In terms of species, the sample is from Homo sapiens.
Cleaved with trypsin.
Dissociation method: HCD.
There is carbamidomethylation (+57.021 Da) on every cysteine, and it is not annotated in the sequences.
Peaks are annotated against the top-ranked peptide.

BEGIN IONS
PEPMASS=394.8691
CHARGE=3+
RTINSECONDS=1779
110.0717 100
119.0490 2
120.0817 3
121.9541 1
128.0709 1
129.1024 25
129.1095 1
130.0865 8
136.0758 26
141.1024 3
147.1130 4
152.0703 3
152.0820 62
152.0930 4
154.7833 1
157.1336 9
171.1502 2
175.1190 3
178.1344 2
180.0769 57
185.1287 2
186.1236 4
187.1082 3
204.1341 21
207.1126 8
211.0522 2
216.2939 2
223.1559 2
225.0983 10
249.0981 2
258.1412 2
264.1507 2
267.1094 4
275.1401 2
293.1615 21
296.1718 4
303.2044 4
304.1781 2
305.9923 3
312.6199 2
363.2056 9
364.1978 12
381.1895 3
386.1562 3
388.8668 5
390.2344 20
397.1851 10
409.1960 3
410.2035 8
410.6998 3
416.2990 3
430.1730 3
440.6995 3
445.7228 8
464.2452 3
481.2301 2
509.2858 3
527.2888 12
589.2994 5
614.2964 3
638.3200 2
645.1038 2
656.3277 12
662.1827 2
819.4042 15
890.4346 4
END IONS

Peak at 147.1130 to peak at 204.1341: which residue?
The gap is 57.0211, which matches glycine (G), residue mass 57.0215.

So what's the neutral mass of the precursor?
Using (m/z − 1.00728) × 3, the mass is 1181.585 Da.

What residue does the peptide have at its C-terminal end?
That is lysine (K).

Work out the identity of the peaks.
y1 (147.11); y2 (204.13); y3 (303.20); y4 (390.23); y5 (527.29); y5++ (264.15); y7 (819.40); y7++ (410.20); y8 (890.43); y8++ (445.72); b1 (180.08); b2 (293.16); b3 (364.20); b6++ (397.19); b7++ (440.70); y1-H2O (129.10); y1-NH3 (130.09); y2-H2O (186.12); y2-NH3 (187.11); y5-H2O (509.29); y6-H2O (638.32); b8-H2O++ (481.23); a1 (152.08); precursor-H2O+++ (388.87); LA-CO internal (157.13); LA internal (185.13); HS internal (225.10); EH-H2O internal (249.10); EH internal (267.11); HSVG internal (381.19); YEH internal (430.17); Imm-H (110.07); Imm-Y (136.08)

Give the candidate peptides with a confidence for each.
{"(+42.01)-HLAYEHSVGK": "99%"}

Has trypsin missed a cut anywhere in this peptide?
No site was missed.

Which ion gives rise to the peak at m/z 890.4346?
m/z 890.4346 represents y8, namely the last 8 residues (AYEHSVGK), charge 1+.

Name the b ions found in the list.
b1, b2, b3, b6 and b7.